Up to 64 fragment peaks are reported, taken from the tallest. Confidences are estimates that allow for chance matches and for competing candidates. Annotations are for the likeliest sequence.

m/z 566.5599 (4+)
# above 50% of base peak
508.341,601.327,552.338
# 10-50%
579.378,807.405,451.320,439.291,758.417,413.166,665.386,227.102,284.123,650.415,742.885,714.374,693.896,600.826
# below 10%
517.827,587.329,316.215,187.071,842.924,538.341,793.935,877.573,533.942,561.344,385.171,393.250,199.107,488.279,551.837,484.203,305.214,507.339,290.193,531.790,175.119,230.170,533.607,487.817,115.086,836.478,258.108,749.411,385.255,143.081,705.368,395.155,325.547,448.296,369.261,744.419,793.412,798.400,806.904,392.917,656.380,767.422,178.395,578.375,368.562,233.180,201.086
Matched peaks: {"451.320": "y1", "508.341": "y2", "579.378": "y3", "290.193": "y3^2", "650.415": "y4", "836.478": "y6", "531.790": "y8^2", "369.261": "b1^2", "488.279": "b3^2", "601.327": "b5^2", "714.374": "b7^2", "742.885": "b8^2", "807.405": "b9^2", "842.924": "b10^2", "877.573": "b3-98", "439.291": "b3-98^2", "487.817": "b4-98^2", "552.338": "b5-98^2", "665.386": "b7-98^2", "705.368": "b7-18^2", "693.896": "b8-98^2", "758.417": "b9-98^2", "798.400": "b9-18^2", "793.935": "b10-98^2", "115.086": "int. AA-28", "143.081": "int. AA", "187.071": "int. EG", "199.107": "int. PE-28", "201.086": "int. EA", "227.102": "int. PE", "258.108": "int. GEA", "284.123": "int. PEG", "413.166": "int. EPEG", "484.203": "int. PEGEA", "305.214": "cleaved tag"}
Rank 1: [+304.2071]-K[+304.2071]AS[+79.9663]PEPEGEAAGK[+304.2071]
Confidence in the match: high
Mods: a TMTpro tag on the N-terminus, a TMTpro tag on K1, phosphorylation on S3 and a TMTpro tag on K13
Elemental formula: C77[13C]21H163N18[15N]6O33P
Calculated mass: 2262.2079 Da
Mass error: +1.2 ppm
Backbone bonds with an ion: 9 of 12
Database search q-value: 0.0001
From protein: Interferon regulatory factor 2-binding protein 1 (IRF2BP1, Q8IU81)
Residues: 382-394
Stretches of unproven order: A2-S3, P4-E5, P6-E7

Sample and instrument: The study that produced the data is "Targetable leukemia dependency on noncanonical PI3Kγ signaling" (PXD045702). organism=Homo sapiens. Sample conditions: extract: phosphopeptide enrichment (Fe-NTA). The digesting enzyme was trypsin. Fragmentation by HCD; spectra measured on Orbitrap Fusion Lumos.